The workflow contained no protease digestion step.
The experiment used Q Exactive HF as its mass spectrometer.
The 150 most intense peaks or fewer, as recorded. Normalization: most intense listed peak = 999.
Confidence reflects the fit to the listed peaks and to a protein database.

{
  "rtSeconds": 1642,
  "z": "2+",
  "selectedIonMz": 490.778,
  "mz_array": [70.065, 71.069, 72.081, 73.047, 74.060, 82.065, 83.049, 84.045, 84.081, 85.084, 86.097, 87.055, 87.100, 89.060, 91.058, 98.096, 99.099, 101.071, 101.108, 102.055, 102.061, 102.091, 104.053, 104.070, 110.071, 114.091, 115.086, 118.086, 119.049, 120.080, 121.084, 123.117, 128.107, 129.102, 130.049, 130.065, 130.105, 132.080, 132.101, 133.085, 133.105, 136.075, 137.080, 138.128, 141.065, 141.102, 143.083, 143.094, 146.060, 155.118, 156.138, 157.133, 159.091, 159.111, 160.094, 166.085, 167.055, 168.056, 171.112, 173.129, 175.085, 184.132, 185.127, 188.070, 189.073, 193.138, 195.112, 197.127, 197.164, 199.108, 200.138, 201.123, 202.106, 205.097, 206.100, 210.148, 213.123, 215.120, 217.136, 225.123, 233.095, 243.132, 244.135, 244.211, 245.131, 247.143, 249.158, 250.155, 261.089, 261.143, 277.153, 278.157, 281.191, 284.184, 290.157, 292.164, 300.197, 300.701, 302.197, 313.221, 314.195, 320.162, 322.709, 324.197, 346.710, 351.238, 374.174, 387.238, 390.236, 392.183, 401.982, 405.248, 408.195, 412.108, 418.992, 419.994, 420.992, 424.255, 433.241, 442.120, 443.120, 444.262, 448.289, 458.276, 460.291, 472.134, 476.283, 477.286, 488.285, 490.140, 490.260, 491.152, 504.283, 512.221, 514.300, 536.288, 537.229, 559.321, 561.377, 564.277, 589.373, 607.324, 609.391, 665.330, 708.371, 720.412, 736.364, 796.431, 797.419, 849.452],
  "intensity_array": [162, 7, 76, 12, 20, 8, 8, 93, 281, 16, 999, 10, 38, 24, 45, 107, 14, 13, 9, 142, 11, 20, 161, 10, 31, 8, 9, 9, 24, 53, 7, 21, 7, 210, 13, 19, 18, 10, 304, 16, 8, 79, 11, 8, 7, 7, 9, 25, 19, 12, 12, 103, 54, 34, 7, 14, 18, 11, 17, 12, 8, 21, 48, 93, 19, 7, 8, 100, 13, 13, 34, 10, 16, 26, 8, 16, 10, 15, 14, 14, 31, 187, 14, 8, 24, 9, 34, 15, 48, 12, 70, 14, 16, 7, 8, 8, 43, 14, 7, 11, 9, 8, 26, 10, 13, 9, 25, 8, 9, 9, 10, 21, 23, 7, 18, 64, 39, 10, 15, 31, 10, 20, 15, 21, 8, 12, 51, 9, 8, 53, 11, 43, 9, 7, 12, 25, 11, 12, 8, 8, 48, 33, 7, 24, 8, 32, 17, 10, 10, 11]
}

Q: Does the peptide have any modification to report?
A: No.

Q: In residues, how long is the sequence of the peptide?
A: Peptide length = 8 residues.

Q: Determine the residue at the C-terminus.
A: Leucine or isoleucine, i.e. L/I.

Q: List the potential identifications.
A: {"LAKYLMEL": "98%"}

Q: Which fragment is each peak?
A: 84.05 is immonium E-H2O, 84.08 is immonium K-NH3, 85.08 is immonium K-NH3 isotope, 86.10 is immonium L/I, 87.10 is immonium L/I isotope, 101.11 is immonium K, 102.06 is immonium E, 104.05 is immonium M, 114.09 is y1-H2O, 132.10 is y1, 133.11 is y1 isotope, 136.08 is immonium Y, 137.08 is immonium Y isotope, 157.13 is a2, 185.13 is b2, 200.14 is AK internal, 217.14 is LM-CO internal, 233.10 is ME-CO internal, 243.13 is y2-H2O, 244.14 is y2-H2O isotope, 245.13 is LM internal, 249.16 is YL-CO internal, 261.09 is ME internal, 261.14 is y2, 277.15 is YL internal, 278.16 is YL internal isotope, 292.16 is KY internal, 313.22 is b3, 374.17 is y3-H2O, 392.18 is y3, 405.25 is KYL internal, 408.20 is YLM internal, 448.29 is a4, 458.28 is b4-H2O, 476.28 is b4, 477.29 is b4 isotope, 536.29 is KYLM internal, 561.38 is a5, 589.37 is b5, 720.41 is b6, 796.43 is y6, 849.45 is b7

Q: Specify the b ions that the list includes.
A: b2, b3, b4, b5, b6 and b7.

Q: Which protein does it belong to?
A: G2/mitotic-specific cyclin-B1 (CCNB1, P14635), residues 322 to 329 (not unique: other genes encoding it, 1).

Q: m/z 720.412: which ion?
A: m/z 720.412 represents b6, namely the first 6 residues (LAKYLM), charge 1+.